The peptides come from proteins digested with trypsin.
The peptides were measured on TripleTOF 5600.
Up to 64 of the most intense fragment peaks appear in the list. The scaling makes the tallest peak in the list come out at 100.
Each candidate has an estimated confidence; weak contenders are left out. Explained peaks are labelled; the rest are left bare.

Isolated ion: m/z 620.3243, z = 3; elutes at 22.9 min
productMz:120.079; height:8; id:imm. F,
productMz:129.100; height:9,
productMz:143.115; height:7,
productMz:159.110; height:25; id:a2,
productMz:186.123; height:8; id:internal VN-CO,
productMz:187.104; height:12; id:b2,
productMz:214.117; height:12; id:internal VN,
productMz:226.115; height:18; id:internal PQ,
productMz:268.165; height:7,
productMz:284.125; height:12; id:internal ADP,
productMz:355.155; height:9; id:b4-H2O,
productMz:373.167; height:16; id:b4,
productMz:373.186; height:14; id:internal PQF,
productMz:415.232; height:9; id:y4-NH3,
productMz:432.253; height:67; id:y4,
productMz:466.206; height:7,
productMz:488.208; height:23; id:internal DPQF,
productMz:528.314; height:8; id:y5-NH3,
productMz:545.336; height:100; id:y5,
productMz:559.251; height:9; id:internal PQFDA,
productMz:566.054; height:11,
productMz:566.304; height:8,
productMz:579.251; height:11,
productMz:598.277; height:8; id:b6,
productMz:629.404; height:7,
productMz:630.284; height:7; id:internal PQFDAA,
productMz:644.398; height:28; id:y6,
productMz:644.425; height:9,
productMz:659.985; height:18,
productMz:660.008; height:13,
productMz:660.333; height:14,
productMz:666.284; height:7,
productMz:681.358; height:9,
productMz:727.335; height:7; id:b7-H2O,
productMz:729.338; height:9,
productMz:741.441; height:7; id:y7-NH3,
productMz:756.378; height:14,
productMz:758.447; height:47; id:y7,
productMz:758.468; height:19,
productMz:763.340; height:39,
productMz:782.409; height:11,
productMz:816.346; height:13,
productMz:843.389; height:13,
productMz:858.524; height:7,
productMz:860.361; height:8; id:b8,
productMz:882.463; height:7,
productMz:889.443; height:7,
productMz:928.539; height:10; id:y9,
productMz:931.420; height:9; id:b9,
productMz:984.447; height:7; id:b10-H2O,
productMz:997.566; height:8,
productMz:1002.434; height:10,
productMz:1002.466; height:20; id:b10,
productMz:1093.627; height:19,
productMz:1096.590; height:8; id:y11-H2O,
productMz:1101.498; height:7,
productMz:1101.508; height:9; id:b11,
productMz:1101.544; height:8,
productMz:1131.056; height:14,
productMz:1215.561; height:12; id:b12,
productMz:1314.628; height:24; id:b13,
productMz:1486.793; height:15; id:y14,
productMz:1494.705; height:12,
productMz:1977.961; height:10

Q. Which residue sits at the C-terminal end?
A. Arginine (R)

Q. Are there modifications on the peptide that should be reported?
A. No reportable modification.

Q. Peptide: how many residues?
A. Peptide length = 18 residues.

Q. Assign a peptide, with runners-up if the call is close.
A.
1. SVADPQFDAAVNVIGTVR: 99%